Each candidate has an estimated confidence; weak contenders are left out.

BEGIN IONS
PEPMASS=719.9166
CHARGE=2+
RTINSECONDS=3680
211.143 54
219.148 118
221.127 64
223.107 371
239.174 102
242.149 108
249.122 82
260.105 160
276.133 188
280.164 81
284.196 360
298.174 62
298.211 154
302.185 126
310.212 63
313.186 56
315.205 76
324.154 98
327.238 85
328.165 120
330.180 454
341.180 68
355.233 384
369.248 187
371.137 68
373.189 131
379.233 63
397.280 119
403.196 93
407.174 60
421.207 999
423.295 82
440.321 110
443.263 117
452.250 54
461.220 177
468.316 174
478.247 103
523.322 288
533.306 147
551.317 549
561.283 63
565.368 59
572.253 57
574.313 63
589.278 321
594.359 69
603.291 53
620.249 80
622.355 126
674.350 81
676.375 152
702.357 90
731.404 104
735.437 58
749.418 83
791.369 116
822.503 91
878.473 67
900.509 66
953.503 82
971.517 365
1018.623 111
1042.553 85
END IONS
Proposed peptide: VAILAPLSGPVPTFG (confidence 99%)
PTMs: none; Monoisotopic mass: 1437.8232 Da; Share of listed intensity explained: 46%; Measured neutral mass: 1437.819 Da; Order taken from the database: V1-I3, L7-S8, P10-V11, F14-G15
Fragment ions: y2 (223.107), y3 (324.154), y4 (421.207), y7 (674.350), y10 (971.517), y11 (1042.553), b3 (284.196), b4 (397.280), b5 (468.316), b6 (565.368), b9 (822.503), b11 (1018.623), y4-H2O (403.196), y10-H2O (953.503), a5 (440.321), internal PLS-H2O (280.164), internal PLS (298.174), internal AIL (298.211), internal SGPV (341.180), internal AILA (369.248), internal PLSGP (452.250), internal PLSGPV (551.317)

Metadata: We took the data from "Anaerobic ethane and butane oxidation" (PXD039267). The sample: organism: enrichment culture dominated by Candidatus Alkanivorans nitratireducens; material: enrichment culture cells; treatment: butane and nitrate; time: Phase 1 (nitrate reduction); setting: anaerobic bioreactor. The proteins underwent trypsin digestion. Instrument = Q Exactive; fragmentation = HCD.